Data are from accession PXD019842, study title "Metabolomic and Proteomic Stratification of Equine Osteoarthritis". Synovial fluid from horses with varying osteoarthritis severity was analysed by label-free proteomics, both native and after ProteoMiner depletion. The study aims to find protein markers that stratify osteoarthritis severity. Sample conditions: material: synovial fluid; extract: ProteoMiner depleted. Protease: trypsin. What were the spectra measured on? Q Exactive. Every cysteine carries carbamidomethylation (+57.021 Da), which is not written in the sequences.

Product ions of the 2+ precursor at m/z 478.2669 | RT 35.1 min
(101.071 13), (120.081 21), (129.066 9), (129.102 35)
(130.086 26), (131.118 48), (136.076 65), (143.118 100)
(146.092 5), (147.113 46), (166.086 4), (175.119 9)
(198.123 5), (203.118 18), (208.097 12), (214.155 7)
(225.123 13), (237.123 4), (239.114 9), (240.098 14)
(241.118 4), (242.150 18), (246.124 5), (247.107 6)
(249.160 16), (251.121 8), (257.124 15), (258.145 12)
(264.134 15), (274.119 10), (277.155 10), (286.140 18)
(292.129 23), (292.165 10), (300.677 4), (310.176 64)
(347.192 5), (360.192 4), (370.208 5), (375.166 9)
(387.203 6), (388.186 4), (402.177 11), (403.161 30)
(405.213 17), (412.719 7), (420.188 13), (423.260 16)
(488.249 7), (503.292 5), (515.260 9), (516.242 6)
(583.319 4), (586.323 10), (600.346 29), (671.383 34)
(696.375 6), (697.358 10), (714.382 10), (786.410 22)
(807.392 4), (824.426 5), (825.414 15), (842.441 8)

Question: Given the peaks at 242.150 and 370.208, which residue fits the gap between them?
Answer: The gap amounts to 128.058; the matching residue is glutamine (Q) at residue mass 128.059.

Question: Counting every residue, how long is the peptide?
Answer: A total of 7 residues.

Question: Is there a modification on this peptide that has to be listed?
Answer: No modifications to list.

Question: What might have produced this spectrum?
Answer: IQQYIYK
Estimated confidence: 99%

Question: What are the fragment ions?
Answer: Y immonium = 136.076, y2 = 310.176, y1 = 147.113, y1-H2O = 129.102, y1-NH3 = 130.086, b2 = 242.150, int. QYI = 405.213, y3 = 423.260, y6-NH3 = 825.414, Q immonium = 101.071, int. QQY = 420.188, b2-NH3 = 225.123, y2-H2O = 292.165, y5 = 714.382, y4 = 586.323, y5-NH3 = 697.358, b4-H2O = 515.260, y6 = 842.441, a2 = 214.155, b4-NH3 = 516.242, b3 = 370.208
Likely also present: TPSAPASGIR/2 at m/z 478.76, with y1 = 175.119, b3 = 286.140, y5 = 503.292, y6 = 600.346, y7 = 671.383